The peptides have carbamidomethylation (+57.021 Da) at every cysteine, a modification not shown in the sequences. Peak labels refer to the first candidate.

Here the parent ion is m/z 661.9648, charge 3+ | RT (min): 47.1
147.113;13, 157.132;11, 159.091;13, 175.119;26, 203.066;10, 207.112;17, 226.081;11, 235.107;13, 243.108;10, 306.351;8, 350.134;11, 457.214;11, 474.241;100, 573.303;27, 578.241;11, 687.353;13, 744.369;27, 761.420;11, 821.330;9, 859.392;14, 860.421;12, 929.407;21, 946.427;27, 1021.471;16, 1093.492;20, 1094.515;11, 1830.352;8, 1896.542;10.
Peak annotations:
175.119 → y1+ +R
474.241 → y5+
573.303 → y6+ +V
687.353 → y7+ +N
744.369 → y8+ +G
859.392 → y9+ +D
946.427 → y10+ +S
1093.492 → y11+ +F
235.107 → b2+ +FS
350.134 → b3+ +D
578.241 → b5+ +EV
457.214 → y5-NH3+
929.407 → y10-NH3+
207.112 → a2+
203.066 → internal-SD
243.108 → internal-NQ
Leading candidate: FSDEVNQAFSDGNVGGNAR
Chance of being right: 0.99
Other contenders: -
Modifications: none | Precursor mass error: +0.4 ppm | Bonds covered: 11 of 18 | Source protein: Uncharacterized protein (ASPBRDRAFT_119451, A0A1L9USW0) | Position in protein: 876-894 | Taxon: Aspergillus brasiliensis | Order not fixed by the main ion series: F1-S2, E4-V5, N6-A8, G15-A18

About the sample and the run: Sample origin: Aspergillus brasiliensis CBS 101740. Sample conditions: strain: CBS 101740; material: conidia; treatment: untreated control; dose: 0 J/cm2. Proteolysis was carried out with trypsin. The measurements were made on Q Exactive HF.